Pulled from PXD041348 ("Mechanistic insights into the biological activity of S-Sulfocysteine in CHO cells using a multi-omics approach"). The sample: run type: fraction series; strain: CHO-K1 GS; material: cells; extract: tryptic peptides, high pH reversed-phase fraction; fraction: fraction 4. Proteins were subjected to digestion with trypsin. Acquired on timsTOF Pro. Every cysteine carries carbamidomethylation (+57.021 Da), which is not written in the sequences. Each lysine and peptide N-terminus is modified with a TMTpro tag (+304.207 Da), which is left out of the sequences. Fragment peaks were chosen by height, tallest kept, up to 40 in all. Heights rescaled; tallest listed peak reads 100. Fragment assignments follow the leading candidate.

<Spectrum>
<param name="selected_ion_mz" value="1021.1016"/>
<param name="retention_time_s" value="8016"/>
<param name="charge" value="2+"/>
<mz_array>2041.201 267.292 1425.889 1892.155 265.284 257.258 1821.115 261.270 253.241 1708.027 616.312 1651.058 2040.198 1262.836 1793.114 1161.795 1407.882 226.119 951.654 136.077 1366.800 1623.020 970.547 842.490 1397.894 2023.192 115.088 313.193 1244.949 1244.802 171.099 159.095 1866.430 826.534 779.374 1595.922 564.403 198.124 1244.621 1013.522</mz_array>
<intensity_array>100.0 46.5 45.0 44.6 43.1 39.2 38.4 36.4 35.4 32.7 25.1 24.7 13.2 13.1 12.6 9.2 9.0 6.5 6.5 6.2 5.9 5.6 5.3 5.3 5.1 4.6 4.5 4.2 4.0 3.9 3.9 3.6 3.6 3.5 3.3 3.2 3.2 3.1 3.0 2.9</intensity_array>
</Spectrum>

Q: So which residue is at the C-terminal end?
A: M, that is, methionine.

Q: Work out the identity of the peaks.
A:
- y6, 616.312
- y7 +Y, 779.374
- b3 +KLT, 951.654
- b5 +PI, 1161.795
- b6 +T, 1262.836
- b7 +Y, 1425.889
- b10 +PQG, 1708.027
- b11 +L, 1821.115
- b12 +A, 1892.155
- b7-18, 1407.882
- a7, 1397.894
- a11, 1793.114
- p, 2041.201
- imm Y, 136.077

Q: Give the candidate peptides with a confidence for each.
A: KLTPITYPQGLAM (secure)

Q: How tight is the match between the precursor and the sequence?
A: We calculate m/z 1021.1042, so the error is -2.6 ppm.

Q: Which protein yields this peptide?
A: small monomeric GTPase (Rac1, A0A8C2M6L2), residues 152 to 164; number of other genes with the same peptide: 2.